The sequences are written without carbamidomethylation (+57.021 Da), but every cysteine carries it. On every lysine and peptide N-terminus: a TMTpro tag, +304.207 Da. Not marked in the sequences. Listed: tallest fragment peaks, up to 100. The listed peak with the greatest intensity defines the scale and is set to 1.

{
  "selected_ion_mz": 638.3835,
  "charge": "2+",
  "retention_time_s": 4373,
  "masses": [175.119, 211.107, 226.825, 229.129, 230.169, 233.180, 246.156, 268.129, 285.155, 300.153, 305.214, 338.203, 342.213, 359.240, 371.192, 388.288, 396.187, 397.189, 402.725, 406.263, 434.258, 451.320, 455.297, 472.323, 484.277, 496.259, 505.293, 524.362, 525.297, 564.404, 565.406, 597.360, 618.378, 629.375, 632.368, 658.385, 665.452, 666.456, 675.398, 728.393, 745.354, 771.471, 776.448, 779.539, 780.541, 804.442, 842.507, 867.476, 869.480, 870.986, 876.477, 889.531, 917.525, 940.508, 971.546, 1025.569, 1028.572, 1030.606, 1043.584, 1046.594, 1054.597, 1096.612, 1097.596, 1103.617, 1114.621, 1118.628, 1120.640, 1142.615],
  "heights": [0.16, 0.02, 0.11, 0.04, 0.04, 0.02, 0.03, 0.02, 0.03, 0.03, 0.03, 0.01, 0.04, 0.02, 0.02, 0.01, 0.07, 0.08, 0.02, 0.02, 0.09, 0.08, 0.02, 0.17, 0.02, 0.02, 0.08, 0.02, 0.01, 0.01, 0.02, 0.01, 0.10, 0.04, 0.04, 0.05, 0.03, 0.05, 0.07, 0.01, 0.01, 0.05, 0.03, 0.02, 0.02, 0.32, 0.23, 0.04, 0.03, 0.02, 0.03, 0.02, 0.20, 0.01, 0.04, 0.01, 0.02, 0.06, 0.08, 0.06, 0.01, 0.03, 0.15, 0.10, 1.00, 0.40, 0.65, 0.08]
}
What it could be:
  EALGELLAR (99%)
PTMs: only the fixed ones; Chemical formula: C50[13C]7H99N13[15N]2O17; Matched intensity: 35%; Bond coverage: 8 of 8; Observed mass: 1274.752 Da
Peak assignments: {"175.119": "y1", "229.129": "y2-NH3", "246.156": "y2", "300.153": "internal LGE", "305.214": "cleaved tag", "342.213": "y3-NH3", "359.240": "y3", "371.192": "internal ALGE", "406.263": "a1", "434.258": "b1", "455.297": "y4-NH3", "472.323": "y4", "505.293": "b2", "618.378": "b3", "629.375": "precursor-H2O(2+)", "658.385": "y6", "675.398": "b4", "771.471": "y7", "776.448": "a5", "804.442": "b5", "842.507": "y8", "889.531": "a6", "917.525": "b6", "1030.606": "b7"}

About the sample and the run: The proteins underwent trypsin digestion. Note that the instrument was Orbitrap Fusion Lumos.